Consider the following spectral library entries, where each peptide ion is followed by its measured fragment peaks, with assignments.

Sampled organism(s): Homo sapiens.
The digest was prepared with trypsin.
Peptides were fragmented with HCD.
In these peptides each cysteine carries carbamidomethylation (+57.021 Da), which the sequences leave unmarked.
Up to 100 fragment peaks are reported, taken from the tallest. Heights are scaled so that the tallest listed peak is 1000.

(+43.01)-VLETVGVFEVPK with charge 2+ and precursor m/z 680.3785
143.081 (463) b1
147.113 (222) y1
157.097 (89) VG internal
159.091 (442)
173.128 (98) TV-CO internal
175.119 (81)
183.149 (75)
185.165 (163)
197.128 (57) VP internal
199.180 (65)
200.139 (35)
201.123 (105) TV internal
211.145 (93)
213.087 (98) ET-H2O internal
213.160 (199)
215.139 (199) LE-CO internal
219.148 (35)
226.154 (117) y2-H2O
227.102 (64)
228.134 (73)
229.118 (85) EV internal
231.097 (57) ET internal
233.165 (55)
235.108 (57)
242.150 (59)
243.133 (362) LE internal
244.165 (1000) y2
249.122 (56) FE-CO internal
256.165 (638) b2
277.118 (169) FE internal
304.165 (67) GVF internal
312.154 (57)
314.135 (57)
326.170 (425) EVP internal
339.202 (52)
342.202 (95)
343.235 (176) y3
344.182 (148) LET internal
357.213 (40) a3
357.250 (336)
369.176 (75)
371.210 (67)
371.711 (109)
376.186 (128) VFE internal
385.209 (317) b3
405.216 (35)
425.238 (122)
433.207 (267) GVFE internal
443.243 (109)
451.223 (35)
468.245 (570) b4-H2O
472.277 (115) y4
486.256 (275) b4
500.260 (188)
504.282 (130)
515.320 (83)
532.274 (223)
561.482 (90)
567.314 (340) b5-H2O
576.297 (57)
585.326 (97) b5
599.328 (94)
615.309 (158)
619.345 (354) y5
633.327 (105)
642.347 (218) b6
703.312 (68)
710.356 (79)
714.381 (120)
718.418 (157) y6
723.387 (66)
732.395 (105)
741.413 (539) b7
746.399 (115)
762.369 (59)
775.433 (922) y7
777.424 (85)
812.454 (139)
813.457 (196)
814.446 (89)
817.435 (66)
843.434 (89)
846.479 (64)
853.438 (60)
861.433 (69)
874.504 (319) y8
881.458 (65)
888.479 (65) b8
889.483 (77)
890.471 (61)
896.428 (65)
911.488 (157)
916.495 (79)
975.550 (586) y9
998.526 (60)
999.523 (138)
1041.485 (58)
1086.584 (105) y10-H2O
1104.592 (348) y10
1217.676 (206) y11
Match probability: 99%